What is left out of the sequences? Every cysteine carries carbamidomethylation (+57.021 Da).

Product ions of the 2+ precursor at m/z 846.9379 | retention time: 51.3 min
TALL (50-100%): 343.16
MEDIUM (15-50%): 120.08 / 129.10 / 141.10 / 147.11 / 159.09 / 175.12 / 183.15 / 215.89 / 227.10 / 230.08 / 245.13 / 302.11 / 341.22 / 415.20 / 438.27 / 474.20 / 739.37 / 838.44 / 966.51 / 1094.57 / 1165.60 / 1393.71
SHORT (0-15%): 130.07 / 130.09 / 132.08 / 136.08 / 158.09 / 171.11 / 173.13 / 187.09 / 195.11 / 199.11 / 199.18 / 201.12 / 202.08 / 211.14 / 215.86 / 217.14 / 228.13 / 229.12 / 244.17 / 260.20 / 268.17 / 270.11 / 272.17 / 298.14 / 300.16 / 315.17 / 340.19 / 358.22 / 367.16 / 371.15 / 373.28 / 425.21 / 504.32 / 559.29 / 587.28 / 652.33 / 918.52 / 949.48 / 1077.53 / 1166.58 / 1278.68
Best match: IWDLAQQVSLNSYR (99%)
Modified residues: none
Formula: C76H117N21O23
Error: -1.1 ppm
Matched intensity: 29%
Cleavages seen: 10 of 13
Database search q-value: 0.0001
Protein: Methylosome protein WDR77 (Wdr77, Q99J09)
Position in protein: 151-164
Precursor neutral mass: 1691.861 Da
Order not shown by the fragments: I1-W2, L10-N11, S12-Y13
Labelled peaks:
| m/z | ion |
|---|---|
| 175.12 | y1 |
| 425.21 | y3 |
| 652.33 | y5 |
| 739.37 | y6 |
| 838.44 | y7 |
| 966.51 | y8 |
| 1094.57 | y9 |
| 1165.60 | y10 |
| 1278.68 | y11 |
| 1393.71 | y12 |
| 415.20 | b3 |
| 158.09 | y1-17 |
| 949.48 | y8-17 |
| 1077.53 | y9-17 |
| 272.17 | a2 |
| 315.17 | int QVS |
| 136.08 | immonium Y |
| 159.09 | immonium W |

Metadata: Origin (species): Mus musculus. Conditions of this sample: material: LSK cells (Lin- Sca-1+ c-Kit+ hematopoietic stem and progenitor cells); method: GeLC-MS/MS, Q Exactive HF, positive ion mode; fraction: gel band 04. The protease used was trypsin.